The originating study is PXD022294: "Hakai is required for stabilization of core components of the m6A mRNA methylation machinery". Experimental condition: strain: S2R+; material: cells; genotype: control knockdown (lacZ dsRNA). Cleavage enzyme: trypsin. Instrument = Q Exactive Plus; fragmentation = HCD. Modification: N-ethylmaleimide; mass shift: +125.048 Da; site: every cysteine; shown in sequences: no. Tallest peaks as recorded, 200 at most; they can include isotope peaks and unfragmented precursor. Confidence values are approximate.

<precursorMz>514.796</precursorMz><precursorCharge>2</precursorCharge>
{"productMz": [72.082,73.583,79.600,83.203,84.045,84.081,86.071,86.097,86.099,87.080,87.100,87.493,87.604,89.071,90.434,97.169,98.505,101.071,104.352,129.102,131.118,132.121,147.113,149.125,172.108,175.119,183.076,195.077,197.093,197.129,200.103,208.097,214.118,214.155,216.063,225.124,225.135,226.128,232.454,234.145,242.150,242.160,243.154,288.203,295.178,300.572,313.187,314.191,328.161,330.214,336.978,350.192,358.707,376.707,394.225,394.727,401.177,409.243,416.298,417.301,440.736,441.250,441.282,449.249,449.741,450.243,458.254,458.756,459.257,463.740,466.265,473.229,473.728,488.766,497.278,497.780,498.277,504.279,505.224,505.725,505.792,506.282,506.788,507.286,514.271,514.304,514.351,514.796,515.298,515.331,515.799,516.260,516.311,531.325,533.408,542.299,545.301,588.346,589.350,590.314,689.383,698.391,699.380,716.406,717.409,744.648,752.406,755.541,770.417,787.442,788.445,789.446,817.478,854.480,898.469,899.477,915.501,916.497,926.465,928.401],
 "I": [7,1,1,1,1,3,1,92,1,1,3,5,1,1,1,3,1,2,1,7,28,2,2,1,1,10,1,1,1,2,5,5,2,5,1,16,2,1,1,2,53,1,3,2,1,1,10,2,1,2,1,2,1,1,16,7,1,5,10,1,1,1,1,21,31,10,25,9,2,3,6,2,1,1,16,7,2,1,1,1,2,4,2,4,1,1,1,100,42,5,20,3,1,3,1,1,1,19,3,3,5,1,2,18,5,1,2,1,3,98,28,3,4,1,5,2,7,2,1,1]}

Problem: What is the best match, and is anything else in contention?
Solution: IQAQGDKIR (very high)

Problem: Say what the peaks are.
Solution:
ion	m/z
imm Q-NH3	84.05
imm K-NH3	84.08
imm L/I	86.10
imm L/I 13C	87.10
imm Q	101.07
int(QA-CO)	172.11
y1	175.12
int(QA)	200.10
a2	214.16
b2-NH3	225.12
b2-NH3 13C	226.13
b2	242.15
b2 13C	243.15
y2	288.20
b3-H2O	295.18
b3	313.19
b3 13C	314.19
int(QAQ)	328.16
y6-NH3^2+	350.19
y6^2+	358.71
y7^2+	394.23
y7^2+ 13C	394.73
y3	416.30
y3 13C	417.30
b4	441.25
y8-H2O^2+	449.25
y8-NH3^2+	449.74
y8-NH3^2+ 13C	450.24
y8^2+	458.25
y8^2+ 13C	458.76
y8^2+ 13C2	459.26
precursor-H2O^2+	505.79
precursor-NH3^2+	506.28
precursor-NH3^2+ 13C	506.79
precursor^2+	514.80
precursor^2+ 13C	515.30
precursor^2+ 13C2	515.80
y4	531.33
y5	588.35
y5 13C	589.35
y6-H2O	698.39
y6-NH3	699.38
y6	716.41
y6 13C	717.41
y7-NH3	770.42
y7	787.44
y7 13C	788.45
y7 13C2	789.45
b8	854.48
y8-NH3	898.47
y8-NH3 13C	899.48
y8	915.50
y8 13C	916.50

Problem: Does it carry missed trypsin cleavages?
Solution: The peptide has 1, after K7.

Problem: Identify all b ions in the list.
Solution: b2, b3, b4 and b8.